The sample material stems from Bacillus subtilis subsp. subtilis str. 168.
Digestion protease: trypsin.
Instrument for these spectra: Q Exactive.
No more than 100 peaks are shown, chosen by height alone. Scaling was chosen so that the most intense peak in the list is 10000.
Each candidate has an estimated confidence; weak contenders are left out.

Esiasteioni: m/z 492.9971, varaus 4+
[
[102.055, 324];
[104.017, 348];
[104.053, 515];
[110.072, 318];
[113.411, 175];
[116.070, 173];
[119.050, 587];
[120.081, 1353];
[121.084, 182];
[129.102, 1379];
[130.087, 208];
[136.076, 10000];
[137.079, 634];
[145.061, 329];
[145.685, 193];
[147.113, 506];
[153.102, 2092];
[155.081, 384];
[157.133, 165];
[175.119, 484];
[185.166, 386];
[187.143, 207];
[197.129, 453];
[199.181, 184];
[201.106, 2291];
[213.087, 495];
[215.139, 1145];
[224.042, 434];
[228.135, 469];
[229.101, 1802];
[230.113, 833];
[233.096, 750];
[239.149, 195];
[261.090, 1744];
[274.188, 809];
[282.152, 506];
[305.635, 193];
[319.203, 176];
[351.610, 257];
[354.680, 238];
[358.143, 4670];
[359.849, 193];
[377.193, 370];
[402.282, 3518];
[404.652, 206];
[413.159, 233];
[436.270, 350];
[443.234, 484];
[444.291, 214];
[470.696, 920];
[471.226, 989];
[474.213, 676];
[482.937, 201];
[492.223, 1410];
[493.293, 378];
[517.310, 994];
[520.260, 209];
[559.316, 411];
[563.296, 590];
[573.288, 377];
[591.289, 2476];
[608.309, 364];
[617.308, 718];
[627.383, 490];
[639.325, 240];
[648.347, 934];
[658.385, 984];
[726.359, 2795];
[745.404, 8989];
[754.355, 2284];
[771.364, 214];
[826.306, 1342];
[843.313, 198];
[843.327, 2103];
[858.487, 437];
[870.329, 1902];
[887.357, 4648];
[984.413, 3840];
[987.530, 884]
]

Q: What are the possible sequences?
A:
1) DGYRVYPMEIPMDVRK (99%)

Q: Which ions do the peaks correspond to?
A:
ion	m/z
imm Y	136.08
y6	745.40
internal-PME	358.14
y3	402.28
a6	726.36
b5	591.29
b6	754.36
y1-H2O	129.10
y4	517.31
internal-PMEI	471.23
y5	648.35
y8	987.53
b4-H2O	474.21
imm Y 13C	137.08
a5	563.30
imm M	104.05
y1	147.11
y7	858.49
internal-GYR	377.19
a2	145.06
imm E	102.06
y1-NH3	130.09

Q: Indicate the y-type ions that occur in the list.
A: y1, y3, y4, y5, y6, y7 and y8.

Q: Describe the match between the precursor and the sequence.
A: m/z (calc) = 492.9972; error = -0.2 ppm.

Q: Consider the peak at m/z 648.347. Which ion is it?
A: m/z 648.347 corresponds to y5, i.e. the last 5 residues (MDVRK), charge 1+.

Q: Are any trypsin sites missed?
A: 2 in total, after R4 and R15.